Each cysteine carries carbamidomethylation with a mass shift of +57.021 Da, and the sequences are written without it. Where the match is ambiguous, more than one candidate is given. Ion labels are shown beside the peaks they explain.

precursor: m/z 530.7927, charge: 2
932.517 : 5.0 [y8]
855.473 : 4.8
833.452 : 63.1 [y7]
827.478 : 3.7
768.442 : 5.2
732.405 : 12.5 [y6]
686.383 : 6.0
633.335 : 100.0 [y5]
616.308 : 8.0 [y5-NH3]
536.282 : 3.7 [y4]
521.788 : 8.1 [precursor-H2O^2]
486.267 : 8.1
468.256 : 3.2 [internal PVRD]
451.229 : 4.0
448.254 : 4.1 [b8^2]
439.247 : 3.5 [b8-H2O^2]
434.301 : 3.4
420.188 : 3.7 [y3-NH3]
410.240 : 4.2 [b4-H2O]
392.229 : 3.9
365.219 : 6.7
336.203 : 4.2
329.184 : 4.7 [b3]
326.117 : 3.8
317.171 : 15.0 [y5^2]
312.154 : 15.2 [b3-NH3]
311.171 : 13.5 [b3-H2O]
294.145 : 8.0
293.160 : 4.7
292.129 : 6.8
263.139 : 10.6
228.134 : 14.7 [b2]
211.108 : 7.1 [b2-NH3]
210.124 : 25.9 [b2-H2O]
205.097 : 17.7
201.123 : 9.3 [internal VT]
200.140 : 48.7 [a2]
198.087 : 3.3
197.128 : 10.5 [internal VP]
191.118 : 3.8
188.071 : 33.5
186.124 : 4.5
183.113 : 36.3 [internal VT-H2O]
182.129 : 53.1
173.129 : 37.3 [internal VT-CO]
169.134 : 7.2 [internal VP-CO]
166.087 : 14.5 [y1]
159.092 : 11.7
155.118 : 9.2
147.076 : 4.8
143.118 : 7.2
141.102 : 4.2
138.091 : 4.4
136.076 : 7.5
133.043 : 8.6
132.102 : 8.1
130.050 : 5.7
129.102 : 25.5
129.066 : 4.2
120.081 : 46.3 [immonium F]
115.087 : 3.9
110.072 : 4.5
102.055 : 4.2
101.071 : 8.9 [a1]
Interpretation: QVTVPVRDF
Certainty: 99%
Mods: none; Monoisotopic mass: 1059.5713 Da; Precursor error: -0.4 ppm; Explained intensity: 63%; Bonds covered: 6 of 8; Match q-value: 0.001; From protein: SHSP domain-containing protein (BOX15_Mlig011207g2, A0A267EKQ7); Protein's organism: Macrostomum lignano; Observed mass: 1059.571 Da

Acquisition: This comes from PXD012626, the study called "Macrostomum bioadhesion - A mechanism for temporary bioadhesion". Taxonomy: Macrostomum lignano. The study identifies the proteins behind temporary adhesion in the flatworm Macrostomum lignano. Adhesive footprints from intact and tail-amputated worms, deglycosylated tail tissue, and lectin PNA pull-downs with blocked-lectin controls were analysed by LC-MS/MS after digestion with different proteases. Conditions of this sample: strain: DV1; material: adhesive footprints. Proteins were digested with chymotrypsin. Run on Q Exactive, fragmented with HCD.